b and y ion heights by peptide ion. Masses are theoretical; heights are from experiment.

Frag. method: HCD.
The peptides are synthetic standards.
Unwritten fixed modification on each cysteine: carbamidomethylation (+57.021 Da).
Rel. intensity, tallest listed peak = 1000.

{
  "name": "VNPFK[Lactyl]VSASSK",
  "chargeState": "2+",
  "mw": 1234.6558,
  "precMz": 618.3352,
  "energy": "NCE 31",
  "Mz": [147.113,214.119,234.145,311.171,389.719,392.214,479.246,511.779,568.801,578.314,658.356,778.430,915.493,925.499,1022.552,1136.595],
  "rel_int": [496,264,94,11,37,59,141,1000,51,215,19,208,43,133,353,6],
  "label": ["y1","b2","y2","b3","y7(2+)","y4","y5","y9(2+)","y10(2+)","y6","b5","y7","b8","y8","y9","y10"]
}

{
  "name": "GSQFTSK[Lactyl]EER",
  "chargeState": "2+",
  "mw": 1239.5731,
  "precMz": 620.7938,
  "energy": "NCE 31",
  "Mz": [145.061,175.119,273.119,304.162,360.680,411.204,420.188,433.204,484.738,521.235,548.767,592.283,633.320,720.352,808.384,821.400,937.426,968.468,1096.527],
  "rel_int": [165,390,289,202,14,93,80,227,21,23,14,13,198,621,4,1000,4,877,36],
  "label": ["b2","y1","b3","y2","y5(2+)","y6(2+)","b4","y3","y7(2+)","b5","y8(2+)","y9(2+)","y4","y5","b7","y6","b8","y7","y8"]
}

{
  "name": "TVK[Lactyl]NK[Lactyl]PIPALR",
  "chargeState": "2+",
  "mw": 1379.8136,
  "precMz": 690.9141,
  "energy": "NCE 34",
  "Mz": [175.119,201.123,288.203,401.239,456.293,515.282,666.430,980.589,1180.705],
  "rel_int": [1000,359,123,117,215,150,363,128,156],
  "label": ["y1","b2","y2","b3","y4","b4","y6","y8","y9"]
}

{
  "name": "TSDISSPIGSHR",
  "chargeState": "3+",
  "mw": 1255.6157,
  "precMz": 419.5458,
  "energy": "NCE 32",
  "Mz": [156.593,175.119,189.087,228.619,285.161,304.114,312.178,333.688,377.204,417.198,420.720,456.231,477.262,534.775,569.315,591.262,666.368,753.400,840.432],
  "rel_int": [38,1000,221,84,24,134,106,474,307,65,103,943,70,123,266,67,329,174,297],
  "label": ["y2(2+)","y1","b2","y4(2+)","y5(2+)","b3","y2","y6(2+)","y7(2+)","b4","y8(2+)","y4","y9(2+)","y10(2+)","y5","b6","y6","y7","y8"]
}

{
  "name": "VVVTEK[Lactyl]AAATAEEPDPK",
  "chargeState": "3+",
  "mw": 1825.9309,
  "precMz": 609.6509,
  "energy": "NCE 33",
  "Mz": [147.113,180.100,199.144,228.626,244.166,298.213,359.193,364.713,399.260,400.232,435.750,443.711,456.245,528.303,585.288,714.330,728.419,765.370,785.368,799.456,814.904,870.493,886.415,957.452,1028.490,1099.527,1299.643],
  "rel_int": [117,37,426,8,1000,47,30,73,34,54,20,10,312,46,104,216,74,13,235,135,11,58,312,175,122,101,14],
  "label": ["y1","y3(2+)","b2","y4(2+)","y2","b3","y3","b6(2+)","b4","b7(2+)","b8(2+)","y8(2+)","y4","b5","y5","y6","b6","y14(2+)","y7","b7","y15(2+)","b8","y8","y9","y10","y11","y12"]
}

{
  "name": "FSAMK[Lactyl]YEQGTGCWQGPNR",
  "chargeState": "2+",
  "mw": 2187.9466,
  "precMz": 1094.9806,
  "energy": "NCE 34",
  "Mz": [175.119,235.108,306.145,386.215,437.185,443.236,571.295,757.374,800.365,974.426,1114.487,1132.495],
  "rel_int": [472,87,660,284,149,1000,298,480,118,161,107,422],
  "label": ["y1","b2","b3","y3","b4","y4","y5","y6","b6","y8","b9","y10"]
}

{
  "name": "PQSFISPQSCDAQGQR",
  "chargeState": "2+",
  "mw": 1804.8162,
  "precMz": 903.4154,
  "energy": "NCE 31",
  "Mz": [175.119,226.119,303.178,313.151,360.199,460.219,488.258,559.295,573.303,573.751,617.267,660.335,674.322,747.344,834.352,885.446,921.384,972.479,1049.443,1146.496,1233.528,1247.536,1346.612,1493.680,1580.712,1631.712,1708.771],
  "rel_int": [298,495,23,341,54,355,11,219,98,34,25,84,17,37,23,196,71,13,35,714,1000,5,173,119,239,21,12],
  "label": ["y1","b2","y2","b3","y3","b4","y4","y5","b5","y10(2+)","y11(2+)","b6","y6","y13(2+)","y7","b8","y8","b9","y9","y10","y11","b11","y12","y13","y14","b15","y15"]
}

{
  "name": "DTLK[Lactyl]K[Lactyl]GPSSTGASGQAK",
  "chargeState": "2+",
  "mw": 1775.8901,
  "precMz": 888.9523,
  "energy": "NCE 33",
  "Mz": [147.113,217.082,218.150,330.166,346.208,403.230,490.262,530.282,561.299,618.321,719.368,724.373,730.398,806.400,893.432,990.485,1047.506,1247.623,1447.739],
  "rel_int": [54,59,127,95,27,138,155,174,44,118,66,68,28,73,56,373,1000,480,69],
  "label": ["y1","b2","y2","b3","y3","y4","y5","b4","y6","y7","y8","y14(2+)","b5","y9","y10","y11","y12","y13","y14"]
}

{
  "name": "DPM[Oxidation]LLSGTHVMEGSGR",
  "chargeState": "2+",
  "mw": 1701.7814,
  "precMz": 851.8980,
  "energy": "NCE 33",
  "Mz": [175.119,213.087,232.140,360.122,376.194,473.206,505.237,559.256,586.291,615.798,636.277,672.340,673.323,735.345,736.331,794.385,831.392,872.404,968.451,973.452,1030.474,1067.519,1117.505,1230.590,1343.674],
  "rel_int": [123,32,43,298,142,271,60,63,108,73,225,70,46,160,42,206,30,211,39,116,428,40,1000,510,255],
  "label": ["y1","b2","y2","b3","y4","b4","y5","y11(2+)","b5","y12(2+)","y6","y13(2+)","b6","y7","b14(2+)","y15(2+)","b8","y8","b9","y9","y10","b10","y11","y12","y13"]
}

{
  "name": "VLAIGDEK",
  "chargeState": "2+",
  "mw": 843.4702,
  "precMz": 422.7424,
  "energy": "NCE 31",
  "Mz": [147.113,213.160,276.155,281.148,284.197,316.666,373.208,391.182,448.204,561.288,632.325,698.372,745.409],
  "rel_int": [139,402,229,5,93,8,25,31,236,193,1000,1,229],
  "label": ["y1","b2","y2","y5(2+)","b3","y6(2+)","y7(2+)","y3","y4","y5","y6","b7","y7"]
}

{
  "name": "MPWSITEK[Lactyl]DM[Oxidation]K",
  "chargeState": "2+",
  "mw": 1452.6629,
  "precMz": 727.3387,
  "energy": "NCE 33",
  "Mz": [147.113,229.101,294.148,409.175,415.180,502.212,609.291,661.818,738.334,839.382,952.466,1039.498,1225.577],
  "rel_int": [883,250,460,192,325,149,254,426,151,560,258,1000,473],
  "label": ["y1","b2","y2","y3","b3","b4","y4","y10(2+)","y5","y6","y7","y8","y9"]
}

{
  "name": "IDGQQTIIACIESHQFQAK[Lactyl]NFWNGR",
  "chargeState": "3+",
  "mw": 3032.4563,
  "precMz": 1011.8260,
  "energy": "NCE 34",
  "Mz": [175.119,229.118,232.140,346.183,414.198,532.263,679.331,793.374,802.889,846.406,967.469,993.490,1064.527,1192.586,1339.654,1467.713,1604.772,1691.804],
  "rel_int": [740,622,237,318,232,431,289,605,155,281,245,634,610,615,1000,515,272,213],
  "label": ["y1","b2","y2","y3","b4","y4","y5","y6","y12(2+)","y13(2+)","y15(2+)","y7","y8","y9","y10","y11","y12","y13"]
}

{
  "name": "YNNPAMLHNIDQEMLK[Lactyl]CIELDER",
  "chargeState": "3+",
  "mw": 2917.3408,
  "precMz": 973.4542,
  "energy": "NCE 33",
  "Mz": [175.119,278.114,304.162,392.156,419.188,532.273,661.315,770.846,774.399,941.430,1055.473,1168.557,1283.584,1411.642,1540.685,1671.725,1784.809],
  "rel_int": [541,504,1000,151,282,239,600,49,500,65,51,70,110,87,103,59,105],
  "label": ["y1","b2","y2","b3","y3","y4","y5","b13(2+)","y6","b8","b9","b10","b11","b12","b13","b14","b15"]
}